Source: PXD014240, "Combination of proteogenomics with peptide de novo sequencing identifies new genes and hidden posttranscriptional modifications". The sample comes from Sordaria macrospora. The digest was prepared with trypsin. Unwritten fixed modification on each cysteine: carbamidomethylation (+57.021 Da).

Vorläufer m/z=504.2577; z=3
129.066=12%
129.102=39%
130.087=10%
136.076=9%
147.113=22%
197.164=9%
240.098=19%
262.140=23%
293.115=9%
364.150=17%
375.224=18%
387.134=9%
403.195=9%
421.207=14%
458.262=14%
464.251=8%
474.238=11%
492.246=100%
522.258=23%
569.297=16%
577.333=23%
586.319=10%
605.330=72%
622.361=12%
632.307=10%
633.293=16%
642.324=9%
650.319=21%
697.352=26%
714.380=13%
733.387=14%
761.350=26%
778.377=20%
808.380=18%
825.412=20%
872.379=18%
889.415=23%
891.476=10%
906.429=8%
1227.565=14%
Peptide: KYEAIQQQM[+15.9949]LDK (0.90)
Monoisotopic mass: 1509.7497 Da | Precursor error: +1.0 ppm | Share of listed intensity explained: 75% | Measured neutral mass: 1509.751 Da | Stretches of unproven order: K1-E3
Ions assigned: 492.246: b4; 605.330: b5; 129.102: y1-H2O; 761.350: y6-NH3; 522.258: y4; 262.140: y2; 577.333: a5; 889.415: y7-NH3; 147.113: y1; 650.319: y5; 778.377: y6; 375.224: y3; 364.150: internal-YEA; 633.293: y5-NH3; 733.387: b6; 458.262: y4-CH4SO; 421.207: b3; 714.380: y6-CH4SO; 474.238: b4-H2O; 632.307: y5-H2O; 130.087: y1-NH3; 586.319: y5-CH4SO; 403.195: b3-H2O; 136.076: imm. Y; 293.115: internal-YE; 906.429: y7; 464.251: a4